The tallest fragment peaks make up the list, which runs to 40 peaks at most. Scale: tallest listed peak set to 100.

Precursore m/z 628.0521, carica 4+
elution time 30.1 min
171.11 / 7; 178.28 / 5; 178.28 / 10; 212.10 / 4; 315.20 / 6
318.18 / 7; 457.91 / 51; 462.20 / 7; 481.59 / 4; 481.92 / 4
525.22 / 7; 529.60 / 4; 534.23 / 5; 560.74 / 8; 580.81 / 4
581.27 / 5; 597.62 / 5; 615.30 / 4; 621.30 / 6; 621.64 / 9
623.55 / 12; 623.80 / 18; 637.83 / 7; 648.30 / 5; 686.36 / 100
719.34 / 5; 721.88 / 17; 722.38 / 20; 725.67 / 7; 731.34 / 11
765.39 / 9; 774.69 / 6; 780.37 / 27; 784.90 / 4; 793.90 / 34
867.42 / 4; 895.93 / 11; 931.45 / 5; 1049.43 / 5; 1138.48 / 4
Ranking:
* GLFSNEAGM[Oxidation]GSAPNAAATAHVSHPAK (confidence 0.90)
Chemical formula: C106H165N33O36S
Theoretical neutral mass: 2508.1816 Da
Precursor error: -0.9 ppm
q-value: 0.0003
Species: Bacillus subtilis
Assignments:
171.11 / 7 (b2); 178.28 / 5 (none); 178.28 / 10 (none); 212.10 / 4 (int PN); 315.20 / 6 (y3)
318.18 / 7 (b3); 457.91 / 51 (y14 3+); 462.20 / 7 (none); 481.59 / 4 (y15 3+); 481.92 / 4 (y15 3+ M+1)
525.22 / 7 (none); 529.60 / 4 (y17 3+); 534.23 / 5 (none); 560.74 / 8 (none); 580.81 / 4 (y12 2+)
581.27 / 5 (none); 597.62 / 5 (y19 3+); 615.30 / 4 (none); 621.30 / 6 (y20 3+); 621.64 / 9 (y20 3+ M+1)
623.55 / 12 (parent-H2O 4+); 623.80 / 18 (parent-NH3 4+); 637.83 / 7 (y13 2+); 648.30 / 5 (b6); 686.36 / 100 (y14 2+)
719.34 / 5 (b7); 721.88 / 17 (y15 2+); 722.38 / 20 (y15 2+ M+1); 725.67 / 7 (none); 731.34 / 11 (y23 3+)
765.39 / 9 (y16 2+); 774.69 / 6 (none); 780.37 / 27 (y24 3+); 784.90 / 4 (y17-H2O 2+); 793.90 / 34 (y17 2+)
867.42 / 4 (y18 2+); 895.93 / 11 (y19 2+); 931.45 / 5 (y20 2+); 1049.43 / 5 (b11-H2O); 1138.48 / 4 (b12)

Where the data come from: Species: Bacillus subtilis subsp. subtilis str. 168. Experimental condition: strain: 168; material: cells, soluble proteome; treatment: in-cell crosslinking with DSSO; extract: crosslinked peptides enriched by cation exchange and size exclusion chromatography. The peptides come from proteins digested with trypsin. These spectra were measured on Orbitrap Fusion Lumos.